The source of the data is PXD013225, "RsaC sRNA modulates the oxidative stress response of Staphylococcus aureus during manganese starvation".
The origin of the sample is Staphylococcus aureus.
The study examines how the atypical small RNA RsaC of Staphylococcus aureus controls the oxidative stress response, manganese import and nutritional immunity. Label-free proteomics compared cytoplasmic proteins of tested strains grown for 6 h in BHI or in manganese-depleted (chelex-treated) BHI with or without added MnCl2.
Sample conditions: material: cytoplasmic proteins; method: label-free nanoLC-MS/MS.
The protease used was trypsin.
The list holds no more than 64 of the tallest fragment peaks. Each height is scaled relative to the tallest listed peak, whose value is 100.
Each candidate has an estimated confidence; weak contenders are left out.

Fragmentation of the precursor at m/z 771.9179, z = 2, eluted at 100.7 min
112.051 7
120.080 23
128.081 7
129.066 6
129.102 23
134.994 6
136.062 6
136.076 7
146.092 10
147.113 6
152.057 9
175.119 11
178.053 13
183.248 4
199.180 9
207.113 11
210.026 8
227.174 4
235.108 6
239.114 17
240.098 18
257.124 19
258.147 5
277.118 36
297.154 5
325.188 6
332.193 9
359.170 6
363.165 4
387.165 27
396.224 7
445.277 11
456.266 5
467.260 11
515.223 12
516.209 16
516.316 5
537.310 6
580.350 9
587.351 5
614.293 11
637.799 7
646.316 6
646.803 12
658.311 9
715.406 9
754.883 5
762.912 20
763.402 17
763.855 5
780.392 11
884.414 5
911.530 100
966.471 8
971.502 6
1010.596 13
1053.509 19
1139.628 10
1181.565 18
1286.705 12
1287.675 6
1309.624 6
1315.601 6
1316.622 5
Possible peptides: {"QQFEVPVQAAIGQK": "99%"}
PTMs: none; Formula: C69H111N19O21; Theoretical neutral mass: 1541.8202 Da; Protein match: Elongation factor 4 (lepA, P65271)
Marked peaks:
147.113	y1
332.193	y3
445.277	y4
516.316	y5
587.351	y6
715.406	y7
911.530	y9
456.266	y9^2+
1010.596	y10
1139.628	y11
1286.705	y12
257.124	b2
129.102	y1-18
258.147	y2-17
239.114	b2-18
240.098	b2-17
387.165	b3-17
515.223	b4-18
516.209	b4-17
614.293	b5-18
762.912	precursor-18^2+
763.402	precursor-17^2+
277.118	int. FE
325.188	int. PVQ
396.224	int. PVQA
467.260	int. PVQAA
120.080	F immonium
Another precursor seems to contribute: SFQQSWNEYAKR/2 at m/z 772.37, with y1 175.119, b2 235.108, b3 363.165, y4 537.310, y8 1053.509, y9 1181.565, y10 1309.624